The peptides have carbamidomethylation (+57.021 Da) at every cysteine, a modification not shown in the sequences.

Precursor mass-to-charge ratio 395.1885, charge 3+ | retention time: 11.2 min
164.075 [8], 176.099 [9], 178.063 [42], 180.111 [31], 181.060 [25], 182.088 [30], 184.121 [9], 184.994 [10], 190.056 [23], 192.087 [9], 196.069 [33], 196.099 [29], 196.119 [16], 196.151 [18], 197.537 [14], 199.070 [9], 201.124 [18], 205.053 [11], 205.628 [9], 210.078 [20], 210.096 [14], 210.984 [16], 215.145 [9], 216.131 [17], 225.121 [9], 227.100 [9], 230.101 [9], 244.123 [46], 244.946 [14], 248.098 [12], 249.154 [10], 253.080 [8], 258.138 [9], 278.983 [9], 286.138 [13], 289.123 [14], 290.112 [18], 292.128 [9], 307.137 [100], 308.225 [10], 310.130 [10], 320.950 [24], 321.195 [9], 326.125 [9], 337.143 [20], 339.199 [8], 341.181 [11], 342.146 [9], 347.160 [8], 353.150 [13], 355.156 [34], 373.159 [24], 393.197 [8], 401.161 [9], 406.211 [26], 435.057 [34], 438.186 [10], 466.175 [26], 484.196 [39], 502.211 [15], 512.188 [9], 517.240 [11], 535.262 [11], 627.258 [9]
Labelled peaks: {"307.137": "y2 +CK", "535.262": "y4 +EV", "406.211": "b3 +YIE", "290.112": "y2-NH3", "517.240": "y4-H2O", "249.154": "a2"}
Candidate peptides:
* YIEDKEVCK (fairly high, 90%)
Mods: only the fixed ones
Formula: C51H82N12O18S
Theoretical neutral mass: 1182.5591 Da
Precursor error: -13.0 ppm
Explained intensity: 16%
Bonds covered: 3 of 8
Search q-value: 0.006
Protein match: Albumin (ALB, P19121)
Neutral mass: 1182.544 Da
Order taken from the database: Y1-E3, D4-K5, E6-V7, C8-K9

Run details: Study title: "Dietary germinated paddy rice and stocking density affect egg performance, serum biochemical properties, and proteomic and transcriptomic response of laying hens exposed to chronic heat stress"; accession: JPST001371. The sample analysed here came from Gallus gallus. Laying hens under chronic cyclic heat stress were raised at low or high stocking density and fed diets with 0, 74 or 148 g/kg germinated paddy rice in a 2 × 3 factorial design. Serum was sampled at 0, 7 and 14 weeks and analysed by shotgun proteomics to find proteins responding to density and diet. Recorded for this sample: strain: Hy-line Brown; material: serum; heat stress: chronic cyclic 27-35 °C; method: nanoLC-MS/MS Q-TOF positive mode. For digestion, trypsin was used.